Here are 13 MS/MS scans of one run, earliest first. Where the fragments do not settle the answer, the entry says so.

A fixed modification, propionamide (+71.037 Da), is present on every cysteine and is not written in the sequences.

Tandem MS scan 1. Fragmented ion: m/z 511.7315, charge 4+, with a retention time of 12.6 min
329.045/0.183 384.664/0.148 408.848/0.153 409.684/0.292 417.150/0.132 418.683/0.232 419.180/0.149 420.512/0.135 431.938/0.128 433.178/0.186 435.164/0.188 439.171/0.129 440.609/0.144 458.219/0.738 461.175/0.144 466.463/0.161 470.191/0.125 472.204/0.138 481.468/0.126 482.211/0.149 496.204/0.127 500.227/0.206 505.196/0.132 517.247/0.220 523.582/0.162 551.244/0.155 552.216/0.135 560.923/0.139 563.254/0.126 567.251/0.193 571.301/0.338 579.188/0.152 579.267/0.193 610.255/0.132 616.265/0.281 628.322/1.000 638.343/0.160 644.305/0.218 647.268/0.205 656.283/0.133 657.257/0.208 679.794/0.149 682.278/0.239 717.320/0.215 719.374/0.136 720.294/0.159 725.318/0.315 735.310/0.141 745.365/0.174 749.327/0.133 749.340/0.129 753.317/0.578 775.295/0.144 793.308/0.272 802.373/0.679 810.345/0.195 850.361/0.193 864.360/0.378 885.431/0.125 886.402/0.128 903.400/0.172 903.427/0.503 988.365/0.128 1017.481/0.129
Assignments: y3 at 458.219 | y4 at 571.301 | y5 at 628.322 | y6 at 802.373 | y7 at 903.427 | y7-NH3 at 886.402 | b4-NH3 at 461.175
Top hit: YQGEHKDDAPTCGICHK
Assignment confidence: 90%
Molecular formula: C85H130N26O29S2 | Calculated mass: 2042.8938 Da | Explained intensity: 26% | From protein: Regulating synaptic membrane exocytosis protein 1 (RIMS1, Q86UR5) | Protein positions: 105-121

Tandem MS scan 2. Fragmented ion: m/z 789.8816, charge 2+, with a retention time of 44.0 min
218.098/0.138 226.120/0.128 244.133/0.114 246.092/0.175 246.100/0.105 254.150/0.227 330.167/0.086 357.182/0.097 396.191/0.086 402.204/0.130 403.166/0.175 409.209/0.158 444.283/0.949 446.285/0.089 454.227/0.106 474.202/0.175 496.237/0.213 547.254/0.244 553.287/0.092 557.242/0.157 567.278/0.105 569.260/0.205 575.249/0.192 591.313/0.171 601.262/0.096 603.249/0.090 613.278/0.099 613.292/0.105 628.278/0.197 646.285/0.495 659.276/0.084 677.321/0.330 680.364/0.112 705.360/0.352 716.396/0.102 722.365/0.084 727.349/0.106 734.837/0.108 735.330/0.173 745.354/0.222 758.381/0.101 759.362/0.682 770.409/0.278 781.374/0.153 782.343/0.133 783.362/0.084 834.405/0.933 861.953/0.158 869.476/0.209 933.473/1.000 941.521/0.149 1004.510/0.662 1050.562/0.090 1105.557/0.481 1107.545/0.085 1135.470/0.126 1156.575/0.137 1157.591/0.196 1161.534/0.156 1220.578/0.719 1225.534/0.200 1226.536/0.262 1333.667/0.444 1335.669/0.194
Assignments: y4 at 444.283 | y5 at 591.313 | y6 at 705.360 | y7 at 834.405 | y8 at 933.473 | y9 at 1004.510 | y10 at 1105.557 | y10^2+ at 553.287 | y11 at 1220.578 | y12 at 1333.667 | b2 at 246.092 | b4 at 474.202 | b5 at 575.249 | b6 at 646.285 | b7 at 745.354 | b10 at 1135.470 | y7-CH4SO at 770.409 | y8-CH4SO at 869.476 | b5-H2O at 557.242 | b6-H2O at 628.278 | b7-H2O at 727.349 | a2 at 218.098 | a5 at 547.254 | prec-NH3^2+ at 781.374 | int. LDT at 330.167 | int. CLD at 403.166
Top hit: ACLDTAVENM(ox)PSLK
Assignment confidence: 99%
Molecular formula: C65H111N17O24S2 | Calculated mass: 1577.7429 Da | Explained intensity: 61% | From protein: Fatty acid synthase (FASN, P49327) | Protein positions: 1226-1239

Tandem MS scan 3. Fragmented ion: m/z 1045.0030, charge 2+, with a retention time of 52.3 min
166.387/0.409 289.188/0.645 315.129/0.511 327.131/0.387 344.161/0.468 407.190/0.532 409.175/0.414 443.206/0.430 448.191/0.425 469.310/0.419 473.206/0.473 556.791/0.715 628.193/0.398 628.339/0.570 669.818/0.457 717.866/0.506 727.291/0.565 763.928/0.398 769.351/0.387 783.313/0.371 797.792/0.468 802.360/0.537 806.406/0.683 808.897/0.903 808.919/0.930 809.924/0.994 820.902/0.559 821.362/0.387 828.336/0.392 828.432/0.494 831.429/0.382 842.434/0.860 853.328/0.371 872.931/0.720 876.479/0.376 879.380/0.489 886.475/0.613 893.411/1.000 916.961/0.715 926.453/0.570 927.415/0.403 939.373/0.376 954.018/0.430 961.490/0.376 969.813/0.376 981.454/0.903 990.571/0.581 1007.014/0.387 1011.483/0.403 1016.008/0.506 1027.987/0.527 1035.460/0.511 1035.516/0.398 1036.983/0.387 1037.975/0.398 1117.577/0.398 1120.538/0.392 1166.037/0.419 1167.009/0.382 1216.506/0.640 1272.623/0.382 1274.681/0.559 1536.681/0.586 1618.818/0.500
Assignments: y13 at 1274.681 | y16^2+ at 808.897 | y17^2+ at 872.931 | b4 at 473.206 | b3-H2O at 327.131
Top hit: EQSQPCADNAVLSSGLTAAR
Assignment confidence: 60%

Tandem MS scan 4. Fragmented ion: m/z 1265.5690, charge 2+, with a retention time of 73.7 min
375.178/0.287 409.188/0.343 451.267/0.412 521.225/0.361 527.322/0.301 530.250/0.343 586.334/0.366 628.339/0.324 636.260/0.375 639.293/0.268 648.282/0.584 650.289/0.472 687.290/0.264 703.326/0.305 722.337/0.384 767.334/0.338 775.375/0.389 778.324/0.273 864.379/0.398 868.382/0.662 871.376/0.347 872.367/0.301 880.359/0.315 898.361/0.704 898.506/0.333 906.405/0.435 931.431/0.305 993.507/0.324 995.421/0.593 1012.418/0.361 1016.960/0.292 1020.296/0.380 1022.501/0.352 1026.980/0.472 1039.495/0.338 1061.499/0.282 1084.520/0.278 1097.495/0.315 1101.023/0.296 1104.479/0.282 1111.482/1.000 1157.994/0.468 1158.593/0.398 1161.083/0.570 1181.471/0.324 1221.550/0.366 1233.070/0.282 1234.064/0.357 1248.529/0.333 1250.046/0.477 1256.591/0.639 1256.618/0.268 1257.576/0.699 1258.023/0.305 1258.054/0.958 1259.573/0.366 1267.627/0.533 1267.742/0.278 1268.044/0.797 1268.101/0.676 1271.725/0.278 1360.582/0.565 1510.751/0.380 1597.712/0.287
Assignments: y3 at 409.188 | y6 at 767.334 | y7 at 868.382 | y11 at 1256.591 | b8 at 898.361 | b9 at 1012.418 | b10 at 1111.482 | b8-H2O at 880.359
Top hit: SYSWGM(ox)AVNVYSTSITQETM(ox)SR
Assignment confidence: 90%
Molecular formula: C107H164N28O39S2 | Calculated mass: 2529.1152 Da | Explained intensity: 17% | From protein: Microtubule-associated protein RP/EB family member 2 (MAPRE2, Q15555) | Protein positions: 39-60

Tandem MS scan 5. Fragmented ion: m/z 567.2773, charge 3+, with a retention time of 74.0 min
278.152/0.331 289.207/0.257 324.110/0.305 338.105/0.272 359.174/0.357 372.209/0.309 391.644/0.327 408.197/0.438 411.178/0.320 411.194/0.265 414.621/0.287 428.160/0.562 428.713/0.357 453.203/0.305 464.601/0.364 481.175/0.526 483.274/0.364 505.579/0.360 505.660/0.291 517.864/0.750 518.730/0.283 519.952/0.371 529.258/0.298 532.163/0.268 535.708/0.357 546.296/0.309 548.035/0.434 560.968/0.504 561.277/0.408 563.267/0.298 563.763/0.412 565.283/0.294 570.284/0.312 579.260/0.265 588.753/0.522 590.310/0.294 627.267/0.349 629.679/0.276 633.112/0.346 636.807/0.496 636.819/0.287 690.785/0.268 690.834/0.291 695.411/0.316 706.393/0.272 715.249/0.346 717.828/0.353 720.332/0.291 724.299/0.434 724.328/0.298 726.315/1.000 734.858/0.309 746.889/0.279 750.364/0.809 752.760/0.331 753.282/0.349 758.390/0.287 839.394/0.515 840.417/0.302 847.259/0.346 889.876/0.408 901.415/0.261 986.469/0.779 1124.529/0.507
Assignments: y3 at 453.203 | y5 at 726.315 | y6 at 839.394 | y7 at 986.469 | y11^2+ at 750.364 | y6-H2O^2+ at 411.194 | y10-H2O^2+ at 690.834 | prec-H2O^3+ at 561.277
Top hit: TVTQFHFLSWYDR
Assignment confidence: 90%
Molecular formula: C81H110N20O21 | Calculated mass: 1698.8154 Da | Explained intensity: 18% | From protein: Receptor-type tyrosine-protein phosphatase N2 (PTPRN2, Q92932) | Protein positions: 902-914

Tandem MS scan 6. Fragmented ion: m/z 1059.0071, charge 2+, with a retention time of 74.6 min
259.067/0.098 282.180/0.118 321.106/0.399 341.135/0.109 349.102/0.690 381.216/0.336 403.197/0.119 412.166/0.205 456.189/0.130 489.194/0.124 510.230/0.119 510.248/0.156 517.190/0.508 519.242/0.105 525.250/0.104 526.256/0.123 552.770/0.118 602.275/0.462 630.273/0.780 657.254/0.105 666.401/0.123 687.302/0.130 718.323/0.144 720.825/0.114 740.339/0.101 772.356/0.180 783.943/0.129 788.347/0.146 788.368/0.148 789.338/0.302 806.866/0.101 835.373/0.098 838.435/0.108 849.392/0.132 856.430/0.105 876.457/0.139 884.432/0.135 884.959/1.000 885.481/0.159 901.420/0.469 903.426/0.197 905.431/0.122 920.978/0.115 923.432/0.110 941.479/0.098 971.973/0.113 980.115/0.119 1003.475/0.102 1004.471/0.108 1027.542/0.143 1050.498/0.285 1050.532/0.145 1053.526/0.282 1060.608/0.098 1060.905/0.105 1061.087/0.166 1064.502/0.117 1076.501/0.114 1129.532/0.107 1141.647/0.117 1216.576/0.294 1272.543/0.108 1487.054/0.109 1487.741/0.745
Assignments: y3 at 381.216 | y4 at 510.248 | y7 at 838.435 | y9 at 1053.526 | y10 at 1216.576 | y13 at 1487.741 | y16^2+ at 884.959 | y17^2+ at 971.973 | b2 at 349.102 | b4 at 517.190 | b5 at 630.273 | b6 at 687.302 | b7 at 788.347 | b8 at 901.420 | b9 at 1064.502 | y16-NH3^2+ at 876.457 | a2 at 321.106 | a4 at 489.194 | prec-NH3^2+ at 1050.498 | int. PAI at 282.180
Top hit: CCPAIGTLYNTNTLESFK
Assignment confidence: 99%
Molecular formula: C92H145N23O30S2 | Calculated mass: 2115.9969 Da | Explained intensity: 54% | From protein: Ubiquitin-like modifier-activating enzyme ATG7 (ATG7, O95352) | Protein positions: 80-97

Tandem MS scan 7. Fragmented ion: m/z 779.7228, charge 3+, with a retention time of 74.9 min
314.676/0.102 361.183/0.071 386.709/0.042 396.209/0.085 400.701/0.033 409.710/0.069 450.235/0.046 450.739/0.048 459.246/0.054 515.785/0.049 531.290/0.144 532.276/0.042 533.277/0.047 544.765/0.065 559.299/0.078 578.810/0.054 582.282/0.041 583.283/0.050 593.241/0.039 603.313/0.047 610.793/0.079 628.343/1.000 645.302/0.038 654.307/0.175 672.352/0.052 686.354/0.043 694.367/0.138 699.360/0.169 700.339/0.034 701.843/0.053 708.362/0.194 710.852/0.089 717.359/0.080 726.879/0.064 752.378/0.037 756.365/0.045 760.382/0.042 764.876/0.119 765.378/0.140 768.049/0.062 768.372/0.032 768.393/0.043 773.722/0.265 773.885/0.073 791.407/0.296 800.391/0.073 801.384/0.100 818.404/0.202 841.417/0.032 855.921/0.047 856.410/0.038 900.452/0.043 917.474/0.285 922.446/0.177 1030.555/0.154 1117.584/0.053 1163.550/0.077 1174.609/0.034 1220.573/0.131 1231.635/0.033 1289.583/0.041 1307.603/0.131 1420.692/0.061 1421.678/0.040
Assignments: y8 at 917.474 | y8^2+ at 459.246 | y9 at 1030.555 | y9^2+ at 515.785 | y10 at 1117.584 | y10^2+ at 559.299 | b11 at 1220.573 | b12 at 1307.603 | b12^2+ at 654.307 | b13 at 1420.692 | b15^2+ at 818.404 | y8-NH3 at 900.452 | y8-H2O^2+ at 450.235 | y8-NH3^2+ at 450.739 | b12-H2O at 1289.583 | b12-H2O^2+ at 645.302 | b13-H2O^2+ at 701.843 | prec-H2O^3+ at 773.722
Top hit: CLADGNPPPHFSISKQNPSTR
Assignment confidence: 60%

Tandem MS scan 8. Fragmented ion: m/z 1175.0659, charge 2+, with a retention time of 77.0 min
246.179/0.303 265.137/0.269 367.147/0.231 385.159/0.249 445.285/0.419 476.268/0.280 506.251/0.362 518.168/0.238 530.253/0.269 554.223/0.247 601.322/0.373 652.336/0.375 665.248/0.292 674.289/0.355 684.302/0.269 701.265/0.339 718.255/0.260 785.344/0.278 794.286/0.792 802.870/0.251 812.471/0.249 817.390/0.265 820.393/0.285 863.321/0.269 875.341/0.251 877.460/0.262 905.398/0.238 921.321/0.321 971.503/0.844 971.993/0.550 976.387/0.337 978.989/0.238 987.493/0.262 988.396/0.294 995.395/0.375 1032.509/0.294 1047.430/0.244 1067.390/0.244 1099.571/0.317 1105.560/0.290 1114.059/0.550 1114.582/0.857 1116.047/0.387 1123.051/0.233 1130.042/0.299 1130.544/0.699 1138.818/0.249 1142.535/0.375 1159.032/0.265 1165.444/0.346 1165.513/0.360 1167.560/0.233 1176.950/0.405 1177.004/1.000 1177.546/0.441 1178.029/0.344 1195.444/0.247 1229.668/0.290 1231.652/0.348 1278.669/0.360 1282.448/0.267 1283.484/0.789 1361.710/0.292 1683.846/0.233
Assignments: y11 at 1099.571 | y13 at 1361.710 | b8 at 875.341 | b9 at 988.396
Top hit: TDDEEDLGIYVGEVNPNSIAAK
Assignment confidence: 60%
Competing matches: RSRSSSM(ox)SSLTGAYASGIPSSSR at M+1 (10%)

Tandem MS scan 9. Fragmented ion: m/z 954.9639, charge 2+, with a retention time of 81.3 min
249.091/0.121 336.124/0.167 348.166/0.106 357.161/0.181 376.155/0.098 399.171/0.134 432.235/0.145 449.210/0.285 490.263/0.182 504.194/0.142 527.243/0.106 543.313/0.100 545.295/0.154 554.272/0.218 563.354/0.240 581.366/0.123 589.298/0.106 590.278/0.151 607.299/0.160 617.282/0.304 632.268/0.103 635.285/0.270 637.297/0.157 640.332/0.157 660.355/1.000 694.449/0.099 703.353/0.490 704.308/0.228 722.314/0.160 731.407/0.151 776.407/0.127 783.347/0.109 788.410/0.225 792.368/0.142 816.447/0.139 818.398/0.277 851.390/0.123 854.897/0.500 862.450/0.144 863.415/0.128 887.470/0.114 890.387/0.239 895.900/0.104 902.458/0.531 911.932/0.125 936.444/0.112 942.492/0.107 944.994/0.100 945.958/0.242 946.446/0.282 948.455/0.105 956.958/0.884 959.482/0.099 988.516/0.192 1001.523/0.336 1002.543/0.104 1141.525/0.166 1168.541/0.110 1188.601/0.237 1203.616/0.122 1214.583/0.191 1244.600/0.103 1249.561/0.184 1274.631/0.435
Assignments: y6 at 660.355 | y7 at 788.410 | y8 at 902.458 | y9 at 1001.523 | y11 at 1274.631 | b2 at 249.091 | b3 at 336.124 | b4 at 449.210 | b5 at 635.285 | b6 at 722.314 | b10 at 1249.561 | y5-H2O at 545.295 | b5-H2O at 617.282 | b6-H2O at 704.308 | b7-H2O at 890.387 | prec-H2O^2+ at 945.958 | prec-NH3^2+ at 946.446
Top hit: TM(ox)SLWSWVNQPSELSK
Assignment confidence: 99%
Molecular formula: C85H129N21O27S | Calculated mass: 1907.9087 Da | Explained intensity: 39% | From protein: Myotubularin-related protein 9 (MTMR9, Q96QG7) | Protein positions: 454-469

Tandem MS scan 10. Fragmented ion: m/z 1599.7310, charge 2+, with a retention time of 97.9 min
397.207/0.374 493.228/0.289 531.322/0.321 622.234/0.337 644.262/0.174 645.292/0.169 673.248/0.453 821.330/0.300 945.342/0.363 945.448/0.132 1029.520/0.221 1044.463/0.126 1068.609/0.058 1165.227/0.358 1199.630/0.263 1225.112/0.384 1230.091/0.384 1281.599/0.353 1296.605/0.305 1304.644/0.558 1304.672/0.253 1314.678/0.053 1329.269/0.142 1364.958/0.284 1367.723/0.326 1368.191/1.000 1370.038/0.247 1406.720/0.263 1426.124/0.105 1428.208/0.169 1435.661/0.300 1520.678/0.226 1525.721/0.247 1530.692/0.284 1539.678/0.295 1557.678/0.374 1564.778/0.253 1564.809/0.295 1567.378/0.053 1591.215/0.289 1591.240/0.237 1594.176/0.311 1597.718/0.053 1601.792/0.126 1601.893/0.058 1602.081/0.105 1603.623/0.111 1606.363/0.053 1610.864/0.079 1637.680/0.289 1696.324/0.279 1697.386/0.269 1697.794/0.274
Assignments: y5 at 531.322 | y11 at 1199.630 | y12 at 1314.678 | y14 at 1564.809 | b7 at 821.330 | b24-NH3^2+ at 1426.124 | prec-NH3^2+ at 1591.215
Top hit: SPQETYDVYCYVDHLDGDVFHLTVPSK
Assignment confidence: 60%

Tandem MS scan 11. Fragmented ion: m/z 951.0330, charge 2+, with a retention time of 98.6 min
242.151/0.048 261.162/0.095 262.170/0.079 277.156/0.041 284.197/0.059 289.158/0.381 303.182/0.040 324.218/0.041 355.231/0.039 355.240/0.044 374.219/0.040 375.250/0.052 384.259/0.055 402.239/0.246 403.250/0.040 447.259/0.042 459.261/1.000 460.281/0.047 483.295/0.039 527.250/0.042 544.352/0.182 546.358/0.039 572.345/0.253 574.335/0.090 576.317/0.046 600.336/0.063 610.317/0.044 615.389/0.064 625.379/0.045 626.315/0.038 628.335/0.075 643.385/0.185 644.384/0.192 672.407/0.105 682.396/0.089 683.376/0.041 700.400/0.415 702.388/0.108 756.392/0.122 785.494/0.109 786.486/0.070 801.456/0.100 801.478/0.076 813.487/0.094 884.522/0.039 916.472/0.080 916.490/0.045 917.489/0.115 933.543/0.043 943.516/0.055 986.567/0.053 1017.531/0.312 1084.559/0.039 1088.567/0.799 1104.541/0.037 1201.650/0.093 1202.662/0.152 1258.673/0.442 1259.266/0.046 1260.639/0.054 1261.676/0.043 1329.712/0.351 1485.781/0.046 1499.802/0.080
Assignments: y5 at 459.261 | y7 at 700.400 | y8 at 813.487 | b9 at 1088.567 | b10 at 1201.650 | y7-H2O at 682.396 | y7-NH3 at 683.376
Top hit: (ac)-MVVM(ox)NSLRVILQASPGK
Assignment confidence: 35%
Competing matches: (ac)-M(ox)VVMNSLRVIQLASPGK (10%)

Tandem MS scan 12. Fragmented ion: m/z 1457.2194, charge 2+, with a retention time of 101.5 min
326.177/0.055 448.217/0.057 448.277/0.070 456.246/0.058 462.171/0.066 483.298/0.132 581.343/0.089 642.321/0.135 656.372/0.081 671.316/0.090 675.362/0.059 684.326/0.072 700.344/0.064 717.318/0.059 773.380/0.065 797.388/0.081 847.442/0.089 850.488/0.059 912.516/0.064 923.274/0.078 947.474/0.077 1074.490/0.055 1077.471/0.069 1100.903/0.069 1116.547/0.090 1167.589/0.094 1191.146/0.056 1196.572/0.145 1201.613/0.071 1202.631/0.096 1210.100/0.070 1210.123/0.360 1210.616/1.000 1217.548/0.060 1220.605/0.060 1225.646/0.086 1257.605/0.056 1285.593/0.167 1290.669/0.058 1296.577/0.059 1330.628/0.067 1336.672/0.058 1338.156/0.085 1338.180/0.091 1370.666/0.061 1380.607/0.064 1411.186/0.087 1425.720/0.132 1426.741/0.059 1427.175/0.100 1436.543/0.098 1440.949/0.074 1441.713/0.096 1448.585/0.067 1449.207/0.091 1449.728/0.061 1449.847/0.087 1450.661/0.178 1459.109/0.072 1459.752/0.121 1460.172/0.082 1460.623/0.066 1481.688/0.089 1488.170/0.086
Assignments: y5 at 642.321 | y25^2+ at 1336.672 | b7 at 700.344 | b13 at 1285.593
Top hit: GPSPLTM(ox)GAQDTLPVAAAFTETVNAYFK
Assignment confidence: 60%

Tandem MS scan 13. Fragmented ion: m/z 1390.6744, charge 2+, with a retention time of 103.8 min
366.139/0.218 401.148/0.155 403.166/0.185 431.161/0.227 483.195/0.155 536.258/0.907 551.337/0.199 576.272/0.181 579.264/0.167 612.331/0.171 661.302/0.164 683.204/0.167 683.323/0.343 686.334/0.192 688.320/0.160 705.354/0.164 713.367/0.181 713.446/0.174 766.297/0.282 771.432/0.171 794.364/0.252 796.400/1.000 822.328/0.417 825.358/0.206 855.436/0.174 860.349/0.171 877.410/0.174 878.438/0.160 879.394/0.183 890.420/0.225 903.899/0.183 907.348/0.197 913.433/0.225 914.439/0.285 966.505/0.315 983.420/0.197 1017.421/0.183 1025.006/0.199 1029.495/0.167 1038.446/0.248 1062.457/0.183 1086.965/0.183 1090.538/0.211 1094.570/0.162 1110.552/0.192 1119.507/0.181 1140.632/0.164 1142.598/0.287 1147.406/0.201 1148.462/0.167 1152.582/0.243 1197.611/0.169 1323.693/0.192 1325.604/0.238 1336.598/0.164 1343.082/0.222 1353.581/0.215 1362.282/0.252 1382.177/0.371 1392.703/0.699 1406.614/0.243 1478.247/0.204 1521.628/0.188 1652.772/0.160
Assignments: y4 at 536.258 | y5 at 683.323 | y6 at 796.400 | y8 at 966.505 | y9 at 1094.570 | y19^2+ at 1152.582 | b6 at 766.297 | b7 at 879.394 | y7-NH3 at 878.438 | y12-NH3 at 1392.703 | b11-H2O at 1353.581 | prec-NH3^2+ at 1382.177 | int. LCD at 403.166
Top hit: FDTLCDLYDTLTITQAVIFCNTK
Assignment confidence: 90%
Molecular formula: C124H194N28O40S2 | Calculated mass: 2779.3449 Da | Explained intensity: 33% | From protein: Eukaryotic initiation factor 4A-III (EIF4A3, P38919) | Protein positions: 265-287

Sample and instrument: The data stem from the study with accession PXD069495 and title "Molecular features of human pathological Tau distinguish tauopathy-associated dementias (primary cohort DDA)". Taxon: Homo sapiens. The sample: material: cerebral cortex; clinical group: chronic traumatic encephalopathy; extract: sarkosyl-insoluble fraction. The peptides result from digestion with trypsin. Source instrument: timsTOF Pro.